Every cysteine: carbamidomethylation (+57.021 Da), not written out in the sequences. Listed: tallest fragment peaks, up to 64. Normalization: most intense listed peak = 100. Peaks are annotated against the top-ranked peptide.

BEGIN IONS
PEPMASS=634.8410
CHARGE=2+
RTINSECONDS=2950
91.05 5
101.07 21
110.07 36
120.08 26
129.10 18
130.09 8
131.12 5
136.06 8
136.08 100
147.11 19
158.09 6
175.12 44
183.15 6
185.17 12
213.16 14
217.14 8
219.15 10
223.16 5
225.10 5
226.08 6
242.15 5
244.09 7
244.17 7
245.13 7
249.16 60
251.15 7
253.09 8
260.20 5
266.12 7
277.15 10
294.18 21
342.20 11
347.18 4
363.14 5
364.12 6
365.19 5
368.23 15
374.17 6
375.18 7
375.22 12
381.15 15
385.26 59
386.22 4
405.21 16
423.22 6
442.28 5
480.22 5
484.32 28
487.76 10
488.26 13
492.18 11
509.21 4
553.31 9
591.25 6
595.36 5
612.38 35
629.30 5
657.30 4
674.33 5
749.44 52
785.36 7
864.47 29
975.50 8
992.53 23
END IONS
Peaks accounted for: 101.07 is Imm-Q, 110.07 is Imm-H, 136.08 is Imm-Y, 158.09 is y1-NH3, 175.12 is y1, 225.10 is int DH-CO, 242.15 is int LQ, 244.09 is int QD, 249.16 is a2, 253.09 is int DH, 266.12 is int HQ, 277.15 is b2, 365.19 is int HQV, 368.23 is y3-NH3, 375.22 is y6^2, 381.15 is int QDH, 385.26 is y3, 405.21 is b3, 480.22 is int DHQV, 484.32 is y4, 487.76 is y8-H2O^2, 488.26 is y8-NH3^2, 509.21 is int QDHQ, 553.31 is y9^2, 595.36 is y5-NH3, 612.38 is y5, 629.30 is a5, 657.30 is b5, 749.44 is y6, 785.36 is b6, 864.47 is y7, 975.50 is y8-NH3, 992.53 is y8
Candidate sequences: {"YLQDHQVPIR": "99%"}
Mods: none | Formula: C57H89N17O16 | Calculated mass: 1267.6673 Da | Error: +0.1 ppm | Share of listed intensity explained: 71% | Backbone bonds with an ion: 8 of 9 | Protein match: Aconitate hydratase A (acnA, P63433) | Protein positions: 701-710 | Residues the ladder does not order: P8-I9

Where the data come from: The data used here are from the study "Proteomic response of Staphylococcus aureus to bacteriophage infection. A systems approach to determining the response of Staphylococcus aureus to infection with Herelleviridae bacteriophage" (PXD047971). The material is from Staphylococcus aureus. Recorded for this sample: strain: SA191REV (sequence type 239); material: cells; medium: LB. The digesting enzyme was trypsin. Instrument = Q Exactive HF.